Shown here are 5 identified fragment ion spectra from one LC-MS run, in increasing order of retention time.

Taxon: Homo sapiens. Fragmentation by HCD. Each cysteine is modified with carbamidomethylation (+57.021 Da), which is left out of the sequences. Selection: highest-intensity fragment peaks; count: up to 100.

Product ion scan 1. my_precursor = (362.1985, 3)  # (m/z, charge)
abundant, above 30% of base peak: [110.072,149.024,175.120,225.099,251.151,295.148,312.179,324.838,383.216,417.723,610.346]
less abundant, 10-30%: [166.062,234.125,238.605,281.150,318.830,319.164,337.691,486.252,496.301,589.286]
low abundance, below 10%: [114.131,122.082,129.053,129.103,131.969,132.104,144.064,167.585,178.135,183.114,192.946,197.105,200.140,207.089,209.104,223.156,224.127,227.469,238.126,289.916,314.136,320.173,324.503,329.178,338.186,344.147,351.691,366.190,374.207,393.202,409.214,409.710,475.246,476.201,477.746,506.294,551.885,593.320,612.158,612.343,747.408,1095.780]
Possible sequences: {"LHSHNIAHR": "99%"}
Chemical formula: C46H73N19O12 | Error: +4.7 ppm | Share of listed intensity explained: 65% | Bonds covered: 8 of 8 | Residues whose order the peaks leave open: none
Peaks accounted for: 110.07 immonium H; 175.12 y1; 197.11 internal HS-CO; 207.09 internal HS-H2O; 209.10 internal AH; 223.16 a2; 225.10 internal HS; 238.13 b4²⁺; 251.15 b2; 295.15 b5²⁺; 312.18 y2; 320.17 b3-H2O; 324.50 y8³⁺; 338.19 b3; 351.69 b6²⁺; 366.19 y3-NH3; 374.21 y6²⁺; 383.22 y3; 409.21 y7-NH3²⁺; 417.72 y7²⁺; 475.25 b4; 476.20 internal HSHN; 477.75 y8-NH3²⁺; 486.25 y8²⁺; 496.30 y4; 589.29 b5; 593.32 y5-NH3; 610.35 y5; 747.41 y6

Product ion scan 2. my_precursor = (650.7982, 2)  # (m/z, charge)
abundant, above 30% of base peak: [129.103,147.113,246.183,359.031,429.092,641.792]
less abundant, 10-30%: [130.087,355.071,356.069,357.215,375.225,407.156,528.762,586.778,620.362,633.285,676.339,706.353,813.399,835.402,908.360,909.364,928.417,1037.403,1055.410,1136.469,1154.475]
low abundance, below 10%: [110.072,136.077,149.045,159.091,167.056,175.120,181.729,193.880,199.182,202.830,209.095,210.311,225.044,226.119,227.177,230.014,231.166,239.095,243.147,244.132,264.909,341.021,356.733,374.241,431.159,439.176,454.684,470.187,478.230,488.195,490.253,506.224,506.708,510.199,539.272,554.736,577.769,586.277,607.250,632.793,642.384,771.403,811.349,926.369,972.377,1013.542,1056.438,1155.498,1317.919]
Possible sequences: {"EDKDHWDEVK": "99%"}
Chemical formula: C56H81N15O21 | Error: +6.7 ppm | Share of listed intensity explained: 56% | Bonds covered: 9 of 9 | Residues whose order the peaks leave open: none
Peaks accounted for: 110.07 immonium H; 129.10 y1-H2O; 130.09 y1-NH3; 147.11 y1; 159.09 immonium W; 244.13 internal DK; 246.18 y2; 357.22 y3-H2O; 375.23 y3; 431.16 internal WDE; 439.18 internal DHW; 454.68 b7-H2O²⁺; 470.19 b4-H2O; 488.20 b4; 490.25 y4; 528.76 y8²⁺; 577.77 y9-NH3²⁺; 586.28 y9²⁺; 607.25 b5-H2O; 641.79 parent-H2O²⁺; 676.34 y5; 811.35 b6; 813.40 y6; 908.36 b7-H2O; 909.36 b7-H2O 13C; 926.37 b7; 928.42 y7; 1037.40 b8-H2O; 1055.41 b8; 1136.47 b9-H2O; 1154.48 b9

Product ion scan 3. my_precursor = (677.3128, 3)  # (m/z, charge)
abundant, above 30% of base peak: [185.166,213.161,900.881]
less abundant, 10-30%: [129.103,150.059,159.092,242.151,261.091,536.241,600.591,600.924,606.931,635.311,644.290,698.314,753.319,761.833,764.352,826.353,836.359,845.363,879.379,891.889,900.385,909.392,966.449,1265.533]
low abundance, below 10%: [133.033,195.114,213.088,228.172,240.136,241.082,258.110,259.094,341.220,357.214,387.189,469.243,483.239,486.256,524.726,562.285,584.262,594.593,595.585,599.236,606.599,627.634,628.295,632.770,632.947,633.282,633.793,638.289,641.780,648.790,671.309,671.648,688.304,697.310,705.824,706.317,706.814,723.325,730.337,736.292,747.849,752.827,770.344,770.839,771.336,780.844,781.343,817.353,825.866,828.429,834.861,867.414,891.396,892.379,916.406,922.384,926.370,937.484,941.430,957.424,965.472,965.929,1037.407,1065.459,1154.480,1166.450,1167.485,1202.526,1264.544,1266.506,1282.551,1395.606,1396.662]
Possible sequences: {"VLQEDKDHWDEVKEEM": "99%"}
Chemical formula: C87H132N22O32S | Error: +3.3 ppm | Share of listed intensity explained: 57% | Bonds covered: 12 of 15 | Residues whose order the peaks leave open: K6-D7, K13-E15
Peaks accounted for: 150.06 y1; 159.09 immonium W; 185.17 a2; 213.16 b2; 228.17 internal VK; 241.08 internal EE-H2O; 242.15 internal LQ; 258.11 internal QE; 259.09 internal EE; 261.09 y2-H2O; 341.22 b3; 357.21 internal EVK; 387.19 internal KEE; 483.24 b8²⁺; 486.26 internal EVKE; 524.73 y8-NH3²⁺; 536.24 y4; 606.60 y14³⁺; 606.93 y14³⁺ 13C; 633.79 b10²⁺; 635.31 y5; 644.29 y15³⁺; 671.31 parent-H2O³⁺; 698.31 b11²⁺; 723.33 y11²⁺; 747.85 b12²⁺; 764.35 y6; 780.84 y12²⁺; 781.34 y12²⁺ 13C; 836.36 y13-H2O²⁺; 845.36 y13²⁺; 867.41 b14-H2O²⁺; 879.38 y7; 900.39 y14-H2O²⁺; 900.88 y14-NH3²⁺; 909.39 y14²⁺; 957.42 y15-NH3²⁺; 965.47 b8; 965.93 y15²⁺; 1065.46 y8; 1202.53 y9

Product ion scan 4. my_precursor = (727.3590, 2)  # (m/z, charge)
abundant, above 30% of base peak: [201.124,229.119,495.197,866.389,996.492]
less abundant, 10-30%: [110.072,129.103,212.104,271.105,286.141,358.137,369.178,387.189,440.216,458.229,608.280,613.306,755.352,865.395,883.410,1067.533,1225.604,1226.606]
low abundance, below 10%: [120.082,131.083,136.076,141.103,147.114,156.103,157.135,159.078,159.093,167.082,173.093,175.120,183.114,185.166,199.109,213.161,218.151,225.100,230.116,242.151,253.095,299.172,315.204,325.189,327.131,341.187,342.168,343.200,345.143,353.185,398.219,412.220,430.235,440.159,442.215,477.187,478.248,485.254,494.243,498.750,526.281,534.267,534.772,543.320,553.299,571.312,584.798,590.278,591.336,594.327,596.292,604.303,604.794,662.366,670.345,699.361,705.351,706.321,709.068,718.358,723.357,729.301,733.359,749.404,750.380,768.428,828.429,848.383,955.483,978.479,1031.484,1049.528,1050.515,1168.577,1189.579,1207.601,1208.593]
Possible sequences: {"DIGTAIQFLHSHN(deam)": "99%"}
Chemical formula: C64H96N18O21 | Error: +2.5 ppm | Share of listed intensity explained: 81% | Bonds covered: 10 of 12 | Residues whose order the peaks leave open: D1-I2, H12-N13
Peaks accounted for: 110.07 immonium H; 120.08 immonium F; 131.08 internal GT-CO; 159.08 internal GT; 173.09 internal TA; 201.12 a2; 212.10 internal GTA-H2O; 225.10 internal HS; 229.12 b2; 230.12 internal GTA; 242.15 internal IQ; 253.10 y2-H2O; 271.11 y2; 286.14 b3; 343.20 internal IGTA; 358.14 y3; 369.18 b4-H2O; 387.19 b4; 398.22 internal FLH; 430.24 a5; 440.22 b5-H2O; 458.23 b5; 477.19 y4-H2O; 485.25 internal FLHS; 495.20 y4; 498.75 y8²⁺; 526.28 internal QFLH; 534.27 y9²⁺; 543.32 a6; 553.30 b6-H2O; 571.31 b6; 584.80 y10²⁺; 590.28 y5-H2O; 604.30 y11-H2O²⁺; 604.79 y11-NH3²⁺; 608.28 y5; 613.31 y11²⁺; 718.36 parent-H2O²⁺; 755.35 y6; 828.43 b8-H2O; 865.40 y7-H2O; 866.39 y7-NH3; 883.41 y7; 978.48 y8-H2O; 996.49 y8; 1049.53 y9-H2O; 1050.52 y9-NH3; 1067.53 y9; 1168.58 y10; 1207.60 y11-H2O; 1225.60 y11; 1226.61 y11 13C

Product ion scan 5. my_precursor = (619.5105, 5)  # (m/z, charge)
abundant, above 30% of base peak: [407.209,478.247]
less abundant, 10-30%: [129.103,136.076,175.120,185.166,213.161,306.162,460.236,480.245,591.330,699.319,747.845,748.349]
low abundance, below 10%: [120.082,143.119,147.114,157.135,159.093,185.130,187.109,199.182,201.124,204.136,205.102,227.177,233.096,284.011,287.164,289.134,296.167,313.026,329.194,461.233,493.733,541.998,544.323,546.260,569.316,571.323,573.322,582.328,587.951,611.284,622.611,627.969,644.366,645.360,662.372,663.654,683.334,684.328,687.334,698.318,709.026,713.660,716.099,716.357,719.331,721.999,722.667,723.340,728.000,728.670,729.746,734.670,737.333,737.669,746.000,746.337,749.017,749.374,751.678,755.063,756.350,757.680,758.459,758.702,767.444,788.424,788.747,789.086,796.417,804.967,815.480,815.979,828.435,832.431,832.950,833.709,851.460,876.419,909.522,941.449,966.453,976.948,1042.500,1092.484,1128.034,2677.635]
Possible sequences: {"(carb)-RVLKEDKERWEDVKEEMTSALATMR": "90%"}
Chemical formula: C130H217N39O44S2 | Error: -7.2 ppm | Share of listed intensity explained: 49% | Bonds covered: 7 of 24 | Residues whose order the peaks leave open: R1-V13, K14-S19
Peaks accounted for: 157.14 internal AL-CO; 159.09 immonium W; 175.12 y1; 185.13 internal AL; 185.17 internal VL-CO; 205.10 internal MT-CO; 213.16 internal VL; 233.10 internal MT; 287.16 y5-H2O²⁺; 289.13 y2-NH3; 296.17 y5²⁺; 306.16 y2; 407.21 y3; 460.24 y4-H2O; 478.25 y4; 573.32 y5-H2O; 591.33 y5; 611.28 y11-H2O²⁺; 644.37 y6-H2O; 662.37 y6; 684.33 y12²⁺; 832.43 y8-H2O